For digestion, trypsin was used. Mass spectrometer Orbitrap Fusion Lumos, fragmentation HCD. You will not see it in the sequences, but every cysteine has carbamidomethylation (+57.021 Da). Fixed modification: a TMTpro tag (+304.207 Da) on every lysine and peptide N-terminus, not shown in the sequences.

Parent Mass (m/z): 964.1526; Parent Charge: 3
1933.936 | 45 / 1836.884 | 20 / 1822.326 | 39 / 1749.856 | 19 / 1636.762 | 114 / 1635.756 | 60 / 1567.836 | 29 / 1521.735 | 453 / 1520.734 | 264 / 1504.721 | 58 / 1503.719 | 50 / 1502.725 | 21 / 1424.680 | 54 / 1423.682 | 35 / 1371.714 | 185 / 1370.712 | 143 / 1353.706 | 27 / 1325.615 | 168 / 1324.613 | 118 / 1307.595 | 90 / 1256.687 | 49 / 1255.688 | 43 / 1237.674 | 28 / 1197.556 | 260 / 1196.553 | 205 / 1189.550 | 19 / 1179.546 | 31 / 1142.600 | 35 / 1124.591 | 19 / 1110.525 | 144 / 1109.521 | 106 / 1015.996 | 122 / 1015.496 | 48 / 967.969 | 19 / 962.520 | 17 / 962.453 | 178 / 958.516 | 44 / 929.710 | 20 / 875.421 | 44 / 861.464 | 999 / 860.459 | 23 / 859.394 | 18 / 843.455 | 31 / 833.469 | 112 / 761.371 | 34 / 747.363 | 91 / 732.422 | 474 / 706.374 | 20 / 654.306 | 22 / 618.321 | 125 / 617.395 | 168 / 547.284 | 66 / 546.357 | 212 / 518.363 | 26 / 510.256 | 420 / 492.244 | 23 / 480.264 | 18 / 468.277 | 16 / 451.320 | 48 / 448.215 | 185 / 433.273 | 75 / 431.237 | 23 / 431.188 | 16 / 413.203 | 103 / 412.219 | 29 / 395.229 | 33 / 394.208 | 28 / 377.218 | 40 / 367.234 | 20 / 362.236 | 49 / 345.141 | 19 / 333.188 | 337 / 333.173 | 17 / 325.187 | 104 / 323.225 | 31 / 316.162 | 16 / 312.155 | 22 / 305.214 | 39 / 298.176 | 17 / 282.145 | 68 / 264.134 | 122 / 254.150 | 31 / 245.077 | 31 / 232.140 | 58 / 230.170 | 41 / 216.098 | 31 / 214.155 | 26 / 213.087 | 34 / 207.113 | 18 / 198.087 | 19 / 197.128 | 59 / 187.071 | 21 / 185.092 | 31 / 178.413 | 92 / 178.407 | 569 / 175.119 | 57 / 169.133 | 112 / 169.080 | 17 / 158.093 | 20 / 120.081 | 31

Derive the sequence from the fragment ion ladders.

Precursor neutral mass is 2889.436 Da (m/z 964.1526, charge state 3+).

y ladder, read from the C-terminal end, beginning with water plus a proton (19.018):
y1 175.119: +156.101 = R
y2 232.140: +57.021 = G
y3 333.188: +101.048 = T
y4 448.215: +115.027 = D
y5 547.284: +99.069 = V
y6 618.321: +71.037 = A
y7 747.363: +129.042 = E
y8 875.421: +128.058 = Q
y9 962.453: +87.032 = S
y10 1109.521: +147.068 = F
y11 1196.553: +87.032 = S
y12 1324.613: +128.060 = Q
y13 1423.682: +99.069 = V
y14 1520.734: +97.052 = P
y15 1635.756: +115.022 = D
End of the y ladder to MH+: 1254.69 = an open gap

b ladder (N-terminus first), start = proton (1.007):
b1 362.236: +361.229 = G with the terminal +304.21
b2 433.273: +71.037 = A
b3 546.357: +113.084 = L/I
b4 617.395: +71.038 = A
b5 732.422: +115.027 = D
b6 861.464: +129.042 = E
b7 958.516: +97.052 = P
b9 1142.600: +184.084 = a gap (could be P + S, in either order)
b10 1255.688: +113.088 = L/I
b11 1370.712: +115.024 = D

Putting the steps together: GALADEP(184.084 Da)LDPVQSFSQEAVDTGR. This is not a full sequence. Read L as L or I.

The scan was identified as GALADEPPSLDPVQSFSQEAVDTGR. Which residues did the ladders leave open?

The gap of 184.084 is PS, calculated 184.085.
Peptide mass: 2889.432 Da (calculated).

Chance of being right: 0.99
Fragment matches: F immonium = 120.081; y(1)-NH3 = 158.093; internal-PV-CO = 169.133; y(1) = 175.119; internal-PS = 185.092; internal-AD = 187.071; internal-PV = 197.128; internal-DP = 213.087; y(4)-NH3++ = 216.098; y(2) = 232.140; internal-DE = 245.077; internal-PPS-H2O = 264.134; internal-PPS = 282.145; internal-PSL = 298.176; cleaved tag = 305.214; internal-DPV = 312.155; y(3)-NH3 = 316.162; internal-PVQ = 325.187; y(3) = 333.188; internal-SQE = 345.141; b(1) = 362.236; internal-PPSL = 395.229; internal-PVQS = 412.219; internal-PSLD = 413.203; y(4)-NH3 = 431.188; b(2) = 433.273; y(4) = 448.215; internal-PPSLD = 510.256; a(3) = 518.363; b(3) = 546.357; y(5) = 547.284; b(4) = 617.395; y(6) = 618.321; b(5) = 732.422; y(7) = 747.363; a(6) = 833.469; b(6)-H2O = 843.455; b(6) = 861.464; y(8) = 875.421; b(7) = 958.516; y(9) = 962.453; y(19)++ = 1015.496; y(10) = 1109.521; y(10) isotope = 1110.525; b(9)-H2O = 1124.591; b(9) = 1142.600; y(11) = 1196.553; y(11) isotope = 1197.556; b(10)-H2O = 1237.674; b(10) = 1255.688; b(10) isotope = 1256.687; y(12)-NH3 = 1307.595; y(12) = 1324.613; y(12) isotope = 1325.615; b(11) = 1370.712; b(11) isotope = 1371.714; y(13) = 1423.682; y(13) isotope = 1424.680; y(14)-H2O = 1502.725; y(14)-NH3 = 1503.719; y(14)-NH3 isotope = 1504.721; y(14) = 1520.734; y(14) isotope = 1521.735; y(15) = 1635.756; y(15) isotope = 1636.762